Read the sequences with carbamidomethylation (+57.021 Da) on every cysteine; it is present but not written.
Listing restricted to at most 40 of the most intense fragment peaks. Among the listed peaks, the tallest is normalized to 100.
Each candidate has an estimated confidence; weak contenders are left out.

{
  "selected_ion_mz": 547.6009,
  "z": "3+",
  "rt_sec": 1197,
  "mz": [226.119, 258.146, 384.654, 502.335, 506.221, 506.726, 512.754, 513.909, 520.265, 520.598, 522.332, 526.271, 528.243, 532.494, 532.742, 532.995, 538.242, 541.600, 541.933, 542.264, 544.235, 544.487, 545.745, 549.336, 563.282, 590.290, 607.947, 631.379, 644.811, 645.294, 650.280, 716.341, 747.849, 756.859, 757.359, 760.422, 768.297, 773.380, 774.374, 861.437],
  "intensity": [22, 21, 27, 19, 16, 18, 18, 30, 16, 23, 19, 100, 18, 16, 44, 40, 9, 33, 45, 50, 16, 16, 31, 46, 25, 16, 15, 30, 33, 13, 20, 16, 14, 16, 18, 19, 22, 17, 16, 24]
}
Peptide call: [Gln->pyro-Glu]-QEM[Oxidation]HKDLEEVKQK
How sure: highly likely
Modifications: cyclisation to pyroglutamate on the N-terminus and oxidation on M3
Monoisotopic mass: 1639.7876 Da
Explained intensity: 38%
Bond coverage: 5 of 12
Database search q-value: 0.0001
Protein match: Apolipoprotein A-I (APOA1, P15497)
Position in protein: 107-119
Measured neutral mass: 1639.781 Da
Order not fixed by the main ion series: Q1-D6, V10-Q12
Ions assigned: 526.271 [p-CH4SO+++]; 542.264 [p-NH3+++ iso1]; 541.933 [p-NH3+++]; 541.600 [p-H2O+++]; 631.379 [y5]; 384.654 [b6++]; 768.297 [b6]; 258.146 [y2-NH3]; 760.422 [y6]; 502.335 [y4]; 747.849 [b12++]

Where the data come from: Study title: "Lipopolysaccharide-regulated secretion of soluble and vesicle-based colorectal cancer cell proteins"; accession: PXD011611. The sample originates from Homo sapiens. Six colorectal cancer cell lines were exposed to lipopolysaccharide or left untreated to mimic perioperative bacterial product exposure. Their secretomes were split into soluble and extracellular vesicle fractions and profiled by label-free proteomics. Recorded for this sample: health: colorectal cancer. The proteins underwent trypsin digestion. Data were collected with HCD fragmentation on Q Exactive.